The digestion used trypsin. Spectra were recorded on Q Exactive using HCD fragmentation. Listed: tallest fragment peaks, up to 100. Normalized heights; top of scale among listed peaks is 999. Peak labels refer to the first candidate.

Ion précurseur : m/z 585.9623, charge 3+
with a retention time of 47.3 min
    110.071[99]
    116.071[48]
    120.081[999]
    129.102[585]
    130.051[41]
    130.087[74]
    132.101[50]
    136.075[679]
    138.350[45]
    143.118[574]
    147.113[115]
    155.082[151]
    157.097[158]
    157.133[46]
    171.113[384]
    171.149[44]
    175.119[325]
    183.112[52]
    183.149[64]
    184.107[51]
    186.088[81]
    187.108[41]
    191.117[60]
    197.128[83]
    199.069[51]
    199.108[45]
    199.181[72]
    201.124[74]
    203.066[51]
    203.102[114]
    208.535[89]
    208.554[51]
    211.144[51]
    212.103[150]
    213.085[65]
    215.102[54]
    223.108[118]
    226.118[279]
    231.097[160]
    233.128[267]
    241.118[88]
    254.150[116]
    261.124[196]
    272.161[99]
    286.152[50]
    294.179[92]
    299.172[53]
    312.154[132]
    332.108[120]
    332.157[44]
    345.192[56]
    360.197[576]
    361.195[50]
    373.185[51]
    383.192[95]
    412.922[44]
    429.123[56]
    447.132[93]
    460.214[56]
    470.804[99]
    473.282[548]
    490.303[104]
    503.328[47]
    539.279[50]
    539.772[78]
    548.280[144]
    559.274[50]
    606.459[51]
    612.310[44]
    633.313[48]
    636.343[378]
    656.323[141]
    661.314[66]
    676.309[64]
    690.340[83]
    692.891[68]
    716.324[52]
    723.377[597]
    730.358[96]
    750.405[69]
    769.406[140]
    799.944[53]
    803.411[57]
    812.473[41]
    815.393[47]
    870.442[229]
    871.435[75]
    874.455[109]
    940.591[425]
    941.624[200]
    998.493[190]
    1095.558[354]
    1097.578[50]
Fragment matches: 175.119 -> y1 +R, 360.197 -> y3 +GQ, 473.282 -> y4 +L, 636.343 -> y5 +Y, 723.377 -> y6 +S, 870.442 -> y7 +F, 998.493 -> y9 +GA, 1095.558 -> y10 +P, 548.280 -> y10++, 171.113 -> b2 +AV, 272.161 -> b3 +T, 661.314 -> b6 +EPY, 815.393 -> b8 +PG, 286.152 -> y2-NH3, 539.279 -> y10-H2O++, 539.772 -> y10-NH3++, 254.150 -> b3-H2O, 383.192 -> b4-H2O, 143.118 -> a2, 155.082 -> internal-PG, 183.112 -> internal-VT-H2O, 186.088 -> internal-GQ, 201.124 -> internal-VT, 203.102 -> internal-TE-CO, 213.085 -> internal-TE-H2O, 226.118 -> internal-PGA, 231.097 -> internal-TE, 233.128 -> internal-PY-CO, 261.124 -> internal-PY, 299.172 -> internal-LGQ, 373.185 -> internal-PGAF, 120.081 -> F immonium, 136.075 -> Y immonium
Assignment: AVTEPYPGAFSYLGQR
ID confidence: secure, 99%
Lower-ranked matches: -
Modifications: none; Formula: C81H118N20O24; Precursor mass error: +1.3 ppm; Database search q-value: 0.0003; Residues the ladder does not order: A1-V2, E4-Y6, G14-Q15